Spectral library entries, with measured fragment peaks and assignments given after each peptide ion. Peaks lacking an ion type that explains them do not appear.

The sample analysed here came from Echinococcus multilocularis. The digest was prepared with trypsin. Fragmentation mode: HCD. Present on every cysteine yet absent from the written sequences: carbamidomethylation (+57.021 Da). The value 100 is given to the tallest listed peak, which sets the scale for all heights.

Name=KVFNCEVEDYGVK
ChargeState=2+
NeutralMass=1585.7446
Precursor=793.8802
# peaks
120.081[16] [imm(F)]
129.102[100] [y(1)-H2O]
130.086[17] [y(1)-NH3]
136.076[15] [imm(Y)]
147.113[29] [y(1)]
210.160[6] [b(2)-H2O]
211.145[4] [b(2)-NH3]
228.171[7] [b(2)]
246.182[5] [y(2)]
262.118[4] [internal FN]
303.203[11] [y(3)]
357.230[5] [b(3)-H2O]
375.240[5] [b(3)]
466.266[40] [y(4)]
581.294[12] [y(5)]
710.335[14] [y(6)]
809.410[10] [y(7)]
877.432[4] [b(7)]
938.449[10] [y(8)]
1098.477[11] [y(9)]
1121.495[13] [b(9)]
1212.528[12] [y(10)]
1341.578[6] [b(11)]
1359.588[19] [y(11)]
1458.655[7] [y(12)]
How sure: 0.99